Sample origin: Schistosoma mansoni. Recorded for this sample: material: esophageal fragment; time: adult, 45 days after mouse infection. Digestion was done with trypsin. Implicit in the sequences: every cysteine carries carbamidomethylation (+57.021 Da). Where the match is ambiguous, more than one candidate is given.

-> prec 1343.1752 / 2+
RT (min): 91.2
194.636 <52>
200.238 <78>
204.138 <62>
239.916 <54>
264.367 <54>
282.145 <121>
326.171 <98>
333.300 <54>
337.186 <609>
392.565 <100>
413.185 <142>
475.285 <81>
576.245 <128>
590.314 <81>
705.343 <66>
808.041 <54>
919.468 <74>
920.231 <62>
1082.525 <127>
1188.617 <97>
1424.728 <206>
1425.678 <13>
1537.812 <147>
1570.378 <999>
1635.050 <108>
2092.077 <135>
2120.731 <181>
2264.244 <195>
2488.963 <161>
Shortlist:
1. QVAMYPVETEITQLYTLDDSQLK	0.90
PTMs: none
Elemental formula: C119H189N27O41S
Mass error: +3.9 ppm
Bond coverage: 7 of 22
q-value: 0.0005
Explained peaks: {"b3-NH3": 282.145, "int(PVE)": 326.171, "b4-NH3": 413.185, "y4": 475.285, "b5-NH3": 576.245, "y5": 590.314, "y6": 705.343, "y8": 919.468, "y9": 1082.525, "y12": 1424.728, "y13": 1537.812}